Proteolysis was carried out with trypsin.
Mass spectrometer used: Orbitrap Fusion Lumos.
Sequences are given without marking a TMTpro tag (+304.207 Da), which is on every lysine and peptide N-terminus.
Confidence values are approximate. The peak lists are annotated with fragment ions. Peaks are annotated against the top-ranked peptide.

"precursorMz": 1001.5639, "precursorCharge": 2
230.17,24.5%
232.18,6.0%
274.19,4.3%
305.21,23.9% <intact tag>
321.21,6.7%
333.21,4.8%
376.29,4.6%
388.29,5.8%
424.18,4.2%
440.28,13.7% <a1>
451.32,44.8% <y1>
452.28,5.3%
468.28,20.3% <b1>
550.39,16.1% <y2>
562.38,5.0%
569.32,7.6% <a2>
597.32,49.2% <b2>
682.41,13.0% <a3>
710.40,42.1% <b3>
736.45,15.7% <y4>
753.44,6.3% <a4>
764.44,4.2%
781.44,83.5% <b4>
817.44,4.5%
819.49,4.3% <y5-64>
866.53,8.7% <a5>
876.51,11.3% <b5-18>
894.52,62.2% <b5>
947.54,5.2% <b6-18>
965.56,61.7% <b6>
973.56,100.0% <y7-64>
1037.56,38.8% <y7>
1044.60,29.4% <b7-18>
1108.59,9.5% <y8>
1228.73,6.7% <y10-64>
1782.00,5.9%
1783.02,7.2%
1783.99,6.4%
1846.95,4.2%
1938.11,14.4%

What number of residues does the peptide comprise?
The peptide has 13 residues.

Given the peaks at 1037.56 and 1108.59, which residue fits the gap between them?
Between the peaks lies a gap of 71.03, matching alanine (A), for which the residue mass is 71.04.

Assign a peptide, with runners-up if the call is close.
YEIALAPGM(+15.99)GEVK
Assignment confidence: 0.99